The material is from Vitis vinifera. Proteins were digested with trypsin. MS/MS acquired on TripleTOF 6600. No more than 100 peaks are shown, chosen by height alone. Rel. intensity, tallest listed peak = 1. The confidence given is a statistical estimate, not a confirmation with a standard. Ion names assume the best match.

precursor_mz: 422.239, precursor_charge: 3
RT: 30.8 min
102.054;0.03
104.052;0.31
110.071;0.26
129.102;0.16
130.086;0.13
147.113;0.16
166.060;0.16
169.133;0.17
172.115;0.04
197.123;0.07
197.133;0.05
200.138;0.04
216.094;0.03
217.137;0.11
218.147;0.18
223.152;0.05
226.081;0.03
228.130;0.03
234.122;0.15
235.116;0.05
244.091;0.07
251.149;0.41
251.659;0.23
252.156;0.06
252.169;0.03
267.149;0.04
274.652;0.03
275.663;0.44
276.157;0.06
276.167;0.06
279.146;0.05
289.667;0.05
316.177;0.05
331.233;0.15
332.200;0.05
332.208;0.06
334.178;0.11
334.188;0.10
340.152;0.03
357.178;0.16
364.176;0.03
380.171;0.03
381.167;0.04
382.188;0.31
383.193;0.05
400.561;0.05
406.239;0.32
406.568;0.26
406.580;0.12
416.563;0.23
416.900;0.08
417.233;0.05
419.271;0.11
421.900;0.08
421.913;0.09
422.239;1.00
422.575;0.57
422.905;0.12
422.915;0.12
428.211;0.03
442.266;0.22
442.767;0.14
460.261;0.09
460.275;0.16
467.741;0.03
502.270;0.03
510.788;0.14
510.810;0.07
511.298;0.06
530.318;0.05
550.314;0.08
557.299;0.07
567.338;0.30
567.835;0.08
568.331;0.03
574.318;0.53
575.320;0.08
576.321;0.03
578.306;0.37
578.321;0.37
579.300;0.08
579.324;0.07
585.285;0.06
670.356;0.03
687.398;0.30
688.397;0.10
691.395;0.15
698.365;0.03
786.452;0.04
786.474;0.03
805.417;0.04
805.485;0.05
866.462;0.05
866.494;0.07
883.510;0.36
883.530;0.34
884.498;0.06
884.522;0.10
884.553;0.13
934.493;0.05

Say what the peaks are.
147.113 -> y1 +K | 218.147 -> y2 +A | 331.233 -> y3 +L | 460.275 -> y4 +E | 574.318 -> y5 +N | 687.398 -> y6 +I | 786.474 -> y7 +V | 883.530 -> y8 +P | 442.266 -> y8(2+) | 510.788 -> y9(2+) +H | 567.338 -> y10(2+) +I | 382.188 -> b3 +MIH | 578.306 -> b5 +PV | 289.667 -> b5(2+) | 691.395 -> b6 +I | 805.417 -> b7 +N | 934.493 -> b8 +E | 467.741 -> b8(2+) | 129.102 -> y1-H2O | 130.086 -> y1-NH3 | 200.138 -> y2-H2O | 557.299 -> y5-NH3 | 279.146 -> y5-NH3(2+) | 670.356 -> y6-NH3 | 866.494 -> y8-NH3 | 502.270 -> y9-NH3(2+) | 364.176 -> b3-H2O | 217.137 -> a2 | 550.314 -> a5 | 416.563 -> prec-NH3(3+) | 422.239 -> prec(3+) | 216.094 -> internal NE-CO | 223.152 -> internal IH-CO | 226.081 -> internal NE-H2O | 228.130 -> internal IN | 235.116 -> internal HP | 244.091 -> internal NE | 251.149 -> internal IH | 334.188 -> internal HPV | 357.178 -> internal INE | 428.211 -> internal NELA | 102.054 -> immonium E | 104.052 -> immonium M | 110.071 -> immonium H | 252.156 -> internal IH isotope | 383.193 -> b3 isotope | 416.900 -> prec-NH3(3+) isotope | 417.233 -> prec-NH3(3+) 2nd isotope | 422.575 -> prec(3+) isotope | 422.905 -> prec(3+) 2nd isotope | 422.915 -> prec(3+) 2nd isotope | 442.767 -> y8(2+) isotope | 511.298 -> y9(2+) isotope | 567.835 -> y10(2+) isotope | 568.331 -> y10(2+) 2nd isotope | 575.320 -> y5 isotope | 576.321 -> y5 2nd isotope | 579.300 -> b5 isotope | 688.397 -> y6 isotope | 884.522 -> y8 isotope

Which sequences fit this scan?
1. MIHPVINELAK (0.99)

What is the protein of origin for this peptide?
Thioredoxin M4, chloroplastic (VvCHDp000944_1, A0A438GIC6), residues 187 to 197 (other genes whose proteins hold it: 3).

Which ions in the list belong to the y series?
y1, y2, y3, y4, y5, y6, y7, y8, y9 and y10.

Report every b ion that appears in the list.
b3, b5, b6, b7 and b8.